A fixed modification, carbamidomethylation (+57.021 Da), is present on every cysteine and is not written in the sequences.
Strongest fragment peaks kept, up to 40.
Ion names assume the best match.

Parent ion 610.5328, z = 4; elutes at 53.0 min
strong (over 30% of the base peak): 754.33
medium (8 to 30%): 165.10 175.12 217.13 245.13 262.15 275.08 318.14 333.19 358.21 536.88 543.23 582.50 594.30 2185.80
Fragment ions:
y1 +R	175.12
y2 +S	262.15
y3 +A	333.19
y5 +NF	594.30
y6 +C	754.33
y2-NH3	245.13
b3-H2O	318.14
internal CN	275.08
internal PFL	358.21
Suggested sequence: FSTMPFLFCNINNVCNFASR
How sure: good
Theoretical neutral mass: 2438.0970 Da
Matched intensity: 72%
From protein: Collagen alpha-1(IV) chain (COL4A1, P02462)
Residues: 1497-1516
Residues the ladder does not order: F1-V14, N16-F17

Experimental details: The origin of the sample is Homo sapiens. Conditions of this sample: clinical group: healthy. The sample was digested using trypsin. For these measurements the instrument was Q Exactive and fragmentation was done by HCD.